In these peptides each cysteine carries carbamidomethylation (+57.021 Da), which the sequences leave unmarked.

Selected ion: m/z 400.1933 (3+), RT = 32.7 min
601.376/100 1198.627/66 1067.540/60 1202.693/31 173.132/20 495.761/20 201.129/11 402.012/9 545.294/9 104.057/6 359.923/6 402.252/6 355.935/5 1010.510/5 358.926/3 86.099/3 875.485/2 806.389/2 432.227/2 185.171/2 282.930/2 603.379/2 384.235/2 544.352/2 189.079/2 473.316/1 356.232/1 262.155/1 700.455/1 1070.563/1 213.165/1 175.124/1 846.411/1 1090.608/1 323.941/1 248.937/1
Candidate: MGFGSTRAESR
Chance of being right: 90%
Theoretical neutral mass: 1197.5561 Da; Backbone bonds with an ion: 4 of 10; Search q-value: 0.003; Protein: Small ribosomal subunit protein uS4 (rpsD, Q3K611); Protein positions: 105-115; Protein's organism: Pseudomonas fluorescens; Residues the ladder does not order: G4-E9, S10-R11
Peak identities:
262.155  y(2)
432.227  y(8)²⁺
846.411  y(8)-NH3
1010.510  y(9)
1067.540  y(10)

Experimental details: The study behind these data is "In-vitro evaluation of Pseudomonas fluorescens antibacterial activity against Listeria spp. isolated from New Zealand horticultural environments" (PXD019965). The analysed material came from Pseudomonas fluorescens. Experimental condition: material: cells; medium: BHI broth; time: 24 h growth; extract: whole-cell lysate, tryptic digest. The digesting enzyme was trypsin. These spectra were measured on TripleTOF 6600.